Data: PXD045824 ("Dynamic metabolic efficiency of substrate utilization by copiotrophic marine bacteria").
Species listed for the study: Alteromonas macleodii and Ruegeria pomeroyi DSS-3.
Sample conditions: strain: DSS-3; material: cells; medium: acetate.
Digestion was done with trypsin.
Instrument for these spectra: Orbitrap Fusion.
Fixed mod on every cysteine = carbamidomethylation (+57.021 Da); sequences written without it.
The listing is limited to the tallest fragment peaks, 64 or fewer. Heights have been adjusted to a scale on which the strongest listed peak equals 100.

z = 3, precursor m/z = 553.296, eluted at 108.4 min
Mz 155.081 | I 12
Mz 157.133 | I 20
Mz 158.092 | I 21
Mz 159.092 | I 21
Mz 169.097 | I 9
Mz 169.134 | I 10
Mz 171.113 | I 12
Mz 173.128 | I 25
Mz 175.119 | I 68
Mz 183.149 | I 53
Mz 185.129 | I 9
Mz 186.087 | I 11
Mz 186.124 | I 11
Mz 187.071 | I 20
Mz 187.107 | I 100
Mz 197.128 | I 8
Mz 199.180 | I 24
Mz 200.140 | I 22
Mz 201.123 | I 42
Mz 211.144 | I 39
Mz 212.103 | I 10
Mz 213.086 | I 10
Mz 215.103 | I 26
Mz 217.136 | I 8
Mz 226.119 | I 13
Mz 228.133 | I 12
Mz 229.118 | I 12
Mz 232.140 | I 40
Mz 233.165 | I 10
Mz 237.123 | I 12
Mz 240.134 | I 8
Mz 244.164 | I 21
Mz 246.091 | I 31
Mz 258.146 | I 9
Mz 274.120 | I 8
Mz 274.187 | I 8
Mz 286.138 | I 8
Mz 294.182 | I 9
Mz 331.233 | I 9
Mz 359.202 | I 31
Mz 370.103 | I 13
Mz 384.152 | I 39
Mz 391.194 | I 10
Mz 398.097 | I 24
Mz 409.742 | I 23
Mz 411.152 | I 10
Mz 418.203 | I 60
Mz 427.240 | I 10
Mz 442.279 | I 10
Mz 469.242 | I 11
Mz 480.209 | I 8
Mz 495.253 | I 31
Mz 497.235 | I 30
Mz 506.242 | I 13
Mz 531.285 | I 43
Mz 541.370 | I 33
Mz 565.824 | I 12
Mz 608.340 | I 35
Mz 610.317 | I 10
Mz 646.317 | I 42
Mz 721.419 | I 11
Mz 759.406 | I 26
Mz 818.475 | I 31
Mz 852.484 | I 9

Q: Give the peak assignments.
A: 212.103 is b2+, 294.182 is y2+, 384.152 is b4+, 391.194 is y3-NH3+, 409.742 is y7++, 469.242 is a5+, 480.209 is b5-NH3+, 495.253 is y4+, 497.235 is b5+, 608.340 is y5+, 610.317 is b6+, 721.419 is y6+, 818.475 is y7+

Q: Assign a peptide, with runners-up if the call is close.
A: PNGDIIETPIISNFK
Est. probability: 0.99
Runners-up: none

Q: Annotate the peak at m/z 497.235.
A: The m/z 497.235 peak is b5+, meaning the first 5 residues (PNGDI), charge 1+.

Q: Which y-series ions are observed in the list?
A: y2, y4, y5, y6 and y7.

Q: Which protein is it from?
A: DNA-directed RNA polymerase subunit beta' (rpoC, Q5LMQ6, Ruegeria pomeroyi), residues 747 to 761.

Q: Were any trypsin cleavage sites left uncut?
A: Missed cleavages: none.